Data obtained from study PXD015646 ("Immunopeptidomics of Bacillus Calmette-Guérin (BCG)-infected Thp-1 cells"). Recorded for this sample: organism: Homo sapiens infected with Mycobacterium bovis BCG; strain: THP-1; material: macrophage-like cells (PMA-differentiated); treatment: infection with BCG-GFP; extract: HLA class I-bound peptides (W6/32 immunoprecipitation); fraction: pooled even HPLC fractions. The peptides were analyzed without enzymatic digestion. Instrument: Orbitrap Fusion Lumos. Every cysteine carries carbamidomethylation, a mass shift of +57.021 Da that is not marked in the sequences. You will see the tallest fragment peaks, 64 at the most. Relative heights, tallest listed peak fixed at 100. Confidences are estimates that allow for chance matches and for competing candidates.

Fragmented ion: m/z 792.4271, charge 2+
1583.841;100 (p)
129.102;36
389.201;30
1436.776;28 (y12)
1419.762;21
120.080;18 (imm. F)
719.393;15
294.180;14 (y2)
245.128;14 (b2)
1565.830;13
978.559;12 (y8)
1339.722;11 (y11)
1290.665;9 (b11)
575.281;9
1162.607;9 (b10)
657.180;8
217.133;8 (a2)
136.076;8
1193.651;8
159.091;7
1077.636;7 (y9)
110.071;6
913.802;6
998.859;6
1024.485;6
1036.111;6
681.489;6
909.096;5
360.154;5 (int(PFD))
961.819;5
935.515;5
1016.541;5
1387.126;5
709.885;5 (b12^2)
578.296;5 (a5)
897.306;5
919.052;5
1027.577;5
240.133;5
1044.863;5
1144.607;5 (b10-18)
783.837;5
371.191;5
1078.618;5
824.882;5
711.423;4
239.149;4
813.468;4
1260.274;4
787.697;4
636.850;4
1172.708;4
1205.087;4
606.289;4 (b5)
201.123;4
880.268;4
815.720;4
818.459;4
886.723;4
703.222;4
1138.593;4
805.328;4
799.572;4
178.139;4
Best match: FPFDVTKVEVQKF (confident, 99%)
Formula: C77H114N16O20; Theoretical neutral mass: 1582.8395 Da; Matched intensity: 43%; Bonds covered: 7 of 12; From protein: RNA-binding protein 12B (RBM12B, Q8IXT5); Location: 407-419; Precursor neutral mass: 1582.840 Da; Order not shown by the fragments: F3-D4, T6-V10